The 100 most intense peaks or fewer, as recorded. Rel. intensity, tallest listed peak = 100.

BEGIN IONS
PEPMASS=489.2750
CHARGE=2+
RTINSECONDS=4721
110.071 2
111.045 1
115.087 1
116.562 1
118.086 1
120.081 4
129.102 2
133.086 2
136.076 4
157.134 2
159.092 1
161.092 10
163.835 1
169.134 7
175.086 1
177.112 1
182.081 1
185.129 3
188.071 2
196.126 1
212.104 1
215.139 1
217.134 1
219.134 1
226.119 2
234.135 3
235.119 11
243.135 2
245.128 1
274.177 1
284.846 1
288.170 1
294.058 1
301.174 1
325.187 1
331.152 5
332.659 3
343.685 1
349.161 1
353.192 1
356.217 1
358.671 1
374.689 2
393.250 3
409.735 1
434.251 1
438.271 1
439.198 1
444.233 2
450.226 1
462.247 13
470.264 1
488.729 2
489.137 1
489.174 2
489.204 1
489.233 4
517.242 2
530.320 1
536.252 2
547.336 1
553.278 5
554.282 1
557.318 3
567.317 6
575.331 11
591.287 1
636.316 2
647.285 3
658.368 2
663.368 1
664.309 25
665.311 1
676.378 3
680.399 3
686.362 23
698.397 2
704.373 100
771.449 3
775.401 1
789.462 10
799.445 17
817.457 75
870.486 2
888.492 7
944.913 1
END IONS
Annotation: b6 = 704.373, b7 = 817.457, b6-H2O = 686.362, b7-H2O = 799.445, b4 = 462.247, b2 = 235.119, b5 = 575.331, y2 = 161.092, a7 = 789.462, b8 = 888.492, int. PNILE = 567.317, b3-H2O = 331.152, a6 = 676.378, int. LA = 185.129, b5-H2O = 557.318, int. PNILEL = 680.399, Imm-H = 110.071, int. LA-CO = 157.134, b8-H2O = 870.486, int. LE = 243.135, b4-H2O = 444.233, b5++ = 288.170, int. PNIL = 438.271, int. NILE = 470.264, a4 = 434.251, a5 = 547.336, b6-H2O++ = 343.685, int. PNI = 325.187, y3 = 274.177, int. LE-CO = 215.139, b3 = 349.161, int. ILE = 356.217, int. PN = 212.104
Candidate: HPNILELAA (confidence 0.99)
PTMs: none
Elemental formula: C44H72N12O13
Calculated monoisotopic mass: 976.5342 Da
Error: +1.3 ppm
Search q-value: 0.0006
Organism: Homo sapiens
Precursor neutral mass: 976.535 Da
Residues whose order the peaks leave open: H1-P2

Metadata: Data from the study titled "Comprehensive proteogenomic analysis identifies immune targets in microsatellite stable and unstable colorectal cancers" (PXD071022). The origin of the sample is Homo sapiens. Recorded for this sample: material: primary tumor tissue (colon); clinical group: colorectal adenocarcinoma; extract: HLA class I peptides (W6/32 immunoprecipitation). There was no protease digestion in this experiment. The peptides were measured on Orbitrap Ascend.